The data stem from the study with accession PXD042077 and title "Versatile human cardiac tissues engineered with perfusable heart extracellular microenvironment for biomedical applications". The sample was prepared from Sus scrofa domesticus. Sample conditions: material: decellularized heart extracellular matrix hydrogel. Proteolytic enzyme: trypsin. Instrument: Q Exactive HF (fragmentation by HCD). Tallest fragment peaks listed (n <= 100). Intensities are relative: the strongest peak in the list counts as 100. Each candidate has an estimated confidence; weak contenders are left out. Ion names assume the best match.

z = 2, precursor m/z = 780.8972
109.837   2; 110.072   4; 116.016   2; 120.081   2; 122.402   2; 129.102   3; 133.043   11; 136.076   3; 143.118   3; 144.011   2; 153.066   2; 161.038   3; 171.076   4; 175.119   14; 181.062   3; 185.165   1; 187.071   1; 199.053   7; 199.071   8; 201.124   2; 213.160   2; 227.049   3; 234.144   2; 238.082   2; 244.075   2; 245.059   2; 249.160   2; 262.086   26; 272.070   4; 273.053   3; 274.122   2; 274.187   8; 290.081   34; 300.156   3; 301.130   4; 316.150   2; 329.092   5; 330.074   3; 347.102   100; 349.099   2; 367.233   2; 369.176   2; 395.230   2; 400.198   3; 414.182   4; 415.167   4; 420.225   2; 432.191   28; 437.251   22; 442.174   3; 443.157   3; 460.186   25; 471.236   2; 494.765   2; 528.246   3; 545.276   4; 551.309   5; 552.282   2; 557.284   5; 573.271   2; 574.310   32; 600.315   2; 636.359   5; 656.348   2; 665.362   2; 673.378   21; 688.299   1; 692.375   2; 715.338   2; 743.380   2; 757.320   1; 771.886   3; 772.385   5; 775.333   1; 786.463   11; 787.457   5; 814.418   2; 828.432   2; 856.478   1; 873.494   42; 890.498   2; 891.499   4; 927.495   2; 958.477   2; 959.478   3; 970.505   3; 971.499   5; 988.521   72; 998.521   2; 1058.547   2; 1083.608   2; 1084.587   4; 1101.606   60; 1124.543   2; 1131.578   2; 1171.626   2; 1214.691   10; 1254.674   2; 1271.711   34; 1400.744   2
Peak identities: y1 +R at 175.12; y2 +V at 274.19; y3 +Y at 437.25; y4 +H at 574.31; y5 +V at 673.38; y6 +L at 786.46; y7 +S at 873.49; y8 +D at 988.52; y8^2 at 494.77; y9 +I at 1101.61; y9^2 at 551.31; y10 +L at 1214.69; y11 +G at 1271.71; y11^2 at 636.36; y12 +E at 1400.74; b2 +C(+57.02)E at 290.08; b3 +G at 347.10; b4 +L at 460.19; b5 +I at 573.27; b6 +D at 688.30; b7 +S at 775.33; b10 +LVH at 1124.54; y3-NH3 at 420.23; y4-NH3 at 557.28; y5-NH3 at 656.35; y8-H2O at 970.51; y8-NH3 at 971.50; y9-NH3 at 1084.59; y11-NH3 at 1254.67; b2-H2O at 272.07; b3-H2O at 329.09; b4-H2O at 442.17; b7-H2O at 757.32; a1 at 133.04; a2 at 262.09; a4 at 432.19; a5 at 545.28; p-H2O^2 at 771.89; p-NH3^2 at 772.39; internal-LV-CO at 185.17; internal-EG at 187.07; internal-SL at 201.12; internal-LV at 213.16; internal-EGL at 300.16; internal-HY at 301.13; internal-IDS at 316.15; internal-VHY at 400.20; imm(H) at 110.07; imm(Y) at 136.08
Ranked matches:
#1 C(+57.02)EGLIDSLVHYVR | 0.99
Modified residues: carbamidomethylation on C1
Elemental formula: C68H109N19O21S
Monoisotopic mass: 1559.7766 Da
Error: +2.1 ppm
Matched intensity: 84%
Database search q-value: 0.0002
Neutral mass: 1559.780 Da
Stretches of unproven order: none